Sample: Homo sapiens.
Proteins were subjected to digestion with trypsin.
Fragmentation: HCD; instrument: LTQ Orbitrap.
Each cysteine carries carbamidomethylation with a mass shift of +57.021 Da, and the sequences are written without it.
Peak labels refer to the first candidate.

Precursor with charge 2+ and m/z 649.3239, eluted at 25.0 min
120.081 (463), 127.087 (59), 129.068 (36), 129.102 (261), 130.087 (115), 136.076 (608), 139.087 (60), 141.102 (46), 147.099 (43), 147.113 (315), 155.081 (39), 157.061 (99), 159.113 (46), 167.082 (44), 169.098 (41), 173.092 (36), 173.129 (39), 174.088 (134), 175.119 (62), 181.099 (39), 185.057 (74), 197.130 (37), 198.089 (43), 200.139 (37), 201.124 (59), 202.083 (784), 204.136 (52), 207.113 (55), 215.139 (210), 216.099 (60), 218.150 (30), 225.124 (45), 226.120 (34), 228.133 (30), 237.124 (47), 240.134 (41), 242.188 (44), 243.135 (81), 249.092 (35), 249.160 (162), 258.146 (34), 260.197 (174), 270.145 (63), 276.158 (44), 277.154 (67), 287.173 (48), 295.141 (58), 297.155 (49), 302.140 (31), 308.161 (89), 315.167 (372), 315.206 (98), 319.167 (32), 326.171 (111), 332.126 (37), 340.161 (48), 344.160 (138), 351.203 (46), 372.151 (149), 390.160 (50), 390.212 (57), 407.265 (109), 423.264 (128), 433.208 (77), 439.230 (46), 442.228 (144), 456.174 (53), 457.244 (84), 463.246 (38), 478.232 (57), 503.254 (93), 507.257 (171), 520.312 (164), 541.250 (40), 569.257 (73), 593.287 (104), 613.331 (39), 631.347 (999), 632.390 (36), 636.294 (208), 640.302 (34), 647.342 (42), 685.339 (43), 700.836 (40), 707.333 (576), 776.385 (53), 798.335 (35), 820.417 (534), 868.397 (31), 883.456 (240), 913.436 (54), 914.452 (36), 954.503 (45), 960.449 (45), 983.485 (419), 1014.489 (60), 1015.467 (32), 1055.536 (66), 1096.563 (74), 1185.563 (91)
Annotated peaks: 136.076 [immonium Y] | 174.088 [a2] | 175.119 [y1] | 185.057 [b2-NH3] | 202.083 [b2] | 287.173 [a3] | 297.155 [b3-H2O] | 315.167 [b3] | 319.167 [y3] | 478.232 [b4] | 507.257 [y5] | 636.294 [y6] | 707.333 [y7] | 820.417 [y8] | 983.485 [y9] | 1096.563 [y10]
Plausible peptides:
1. SNLYIAESTSGR [firm, 99%]
Precursor mass error: +1.7 ppm
Backbone bonds with an ion: 8 of 11
Protein match: Large ribosomal subunit protein uL22m (MRPL22, Q9NWU5)
Species: Homo sapiens
Precursor neutral mass: 1296.633 Da
Stretches of unproven order: S1-N2, S8-T9, S10-G11